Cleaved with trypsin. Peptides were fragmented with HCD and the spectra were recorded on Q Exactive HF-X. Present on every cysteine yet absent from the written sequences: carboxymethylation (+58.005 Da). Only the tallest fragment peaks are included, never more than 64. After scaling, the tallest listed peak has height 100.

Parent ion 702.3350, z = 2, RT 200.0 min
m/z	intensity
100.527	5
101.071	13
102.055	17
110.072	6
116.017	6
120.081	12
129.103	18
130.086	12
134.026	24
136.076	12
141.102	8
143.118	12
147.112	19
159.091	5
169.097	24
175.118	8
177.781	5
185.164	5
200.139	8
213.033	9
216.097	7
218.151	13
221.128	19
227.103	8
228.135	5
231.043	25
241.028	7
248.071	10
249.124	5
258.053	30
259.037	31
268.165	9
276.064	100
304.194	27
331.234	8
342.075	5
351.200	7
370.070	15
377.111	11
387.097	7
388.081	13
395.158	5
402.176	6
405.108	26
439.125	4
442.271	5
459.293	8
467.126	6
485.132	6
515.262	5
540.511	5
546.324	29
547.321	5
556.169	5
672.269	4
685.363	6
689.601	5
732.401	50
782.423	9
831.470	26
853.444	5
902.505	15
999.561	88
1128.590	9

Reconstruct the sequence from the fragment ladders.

With m/z 702.3350 and charge 2+, the precursor has a neutral mass of 1402.655 Da.

y series | from C-terminus | start H2O + H+ (19.018):
y1 147.112: +128.094 = K
y2 218.151: +71.039 = A
y3 331.234: +113.083 = L/I
y4 459.293: +128.059 = Q
y5 546.324: +87.031 = S
y6 732.401: +186.077 = W
y7 831.470: +99.069 = V
y8 902.505: +71.035 = A
y9 999.561: +97.056 = P
y10 1128.590: +129.029 = E
The gap from the last y ion to the whole peptide (MH+) is 275.07, which corresponds to a gap that could be C(+58.01) + N

We read the b series from the N-terminus, starting from a proton (1.007):
b2 276.064: +275.057 = a gap that could be C(+58.01) + N
b3 405.108: +129.044 = E
b? 672.269: +267.161 = a stretch that the mass alone does not identify

Putting the steps together: {275.057}EPAVWSQLAK. This is not a full sequence. L stands for leucine or isoleucine, which have the same mass.

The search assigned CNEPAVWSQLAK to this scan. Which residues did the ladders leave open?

275.057: C(+58.01)N, 275.058 by calculation
Its calculated mass is 1402.655 Da, and the precursor gives 1402.655.

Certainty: 99%
Peak annotations:
- 101.071: Q immonium
- 102.055: E immonium
- 129.103: y1-H2O
- 130.086: y1-NH3
- 134.026: a1
- 141.102: int(PA-CO)
- 147.112: y1
- 159.091: W immonium
- 169.097: int(PA)
- 200.139: y2-H2O
- 216.097: int(SQ)
- 218.151: y2
- 227.103: int(EP)
- 248.071: a2
- 258.053: b2-H2O
- 259.037: b2-NH3
- 268.165: int(PAV)
- 276.064: b2
- 331.234: y3
- 377.111: a3
- 387.097: b3-H2O
- 388.081: b3-NH3
- 402.176: int(WSQ)
- 405.108: b3
- 442.271: y4-NH3
- 459.293: y4
- 485.132: b4-NH3
- 515.262: int(WSQL)
- 546.324: y5
- 556.169: b5-NH3
- 672.269: b6
- 732.401: y6
- 831.470: y7
- 902.505: y8
- 999.561: y9
- 1128.590: y10